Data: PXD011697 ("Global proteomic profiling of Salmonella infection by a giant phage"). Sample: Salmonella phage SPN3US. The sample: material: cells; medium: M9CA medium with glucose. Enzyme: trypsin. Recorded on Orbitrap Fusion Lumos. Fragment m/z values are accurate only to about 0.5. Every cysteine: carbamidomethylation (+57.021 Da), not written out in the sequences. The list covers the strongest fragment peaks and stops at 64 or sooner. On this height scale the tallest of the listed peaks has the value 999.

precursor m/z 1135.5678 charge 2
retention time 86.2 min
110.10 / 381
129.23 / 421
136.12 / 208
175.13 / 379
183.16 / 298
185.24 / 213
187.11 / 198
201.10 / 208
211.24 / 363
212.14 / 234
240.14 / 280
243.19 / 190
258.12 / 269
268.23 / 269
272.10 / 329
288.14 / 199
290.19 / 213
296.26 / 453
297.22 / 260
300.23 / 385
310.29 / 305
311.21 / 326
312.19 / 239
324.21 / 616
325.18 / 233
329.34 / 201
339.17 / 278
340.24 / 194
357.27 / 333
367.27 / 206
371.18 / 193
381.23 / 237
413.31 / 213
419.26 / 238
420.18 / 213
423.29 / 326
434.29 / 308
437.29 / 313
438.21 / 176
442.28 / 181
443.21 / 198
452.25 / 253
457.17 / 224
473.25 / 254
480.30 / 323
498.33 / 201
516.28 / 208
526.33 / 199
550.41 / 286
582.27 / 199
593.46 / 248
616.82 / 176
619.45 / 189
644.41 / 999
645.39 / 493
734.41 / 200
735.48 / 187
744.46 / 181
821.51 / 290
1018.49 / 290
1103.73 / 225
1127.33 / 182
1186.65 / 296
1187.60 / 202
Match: HWLLCINNDTIM[Oxidation]VPLTGEK
Confidence: 0.90
Runners-up: none
Calculated mass: 2269.1235 Da; Precursor mass error: -1.1 ppm; Explained intensity: 23%; Source protein: Uncharacterized protein (SPN3US_0232, G5DEX5); Protein positions: 122-140; Species: Salmonella phage; Neutral mass: 2269.121 Da; Residues the ladder does not order: H1-W2, C5-V13, P14-L15, T16-K19
Marked peaks: 129.23 is y1-H2O | 296.26 is a2 | 324.21 is b2 | 419.26 is b3-H2O | 434.29 is y4 | 437.29 is b3 | 550.41 is b4 | 644.41 is y6 | 645.39 is y6 isotope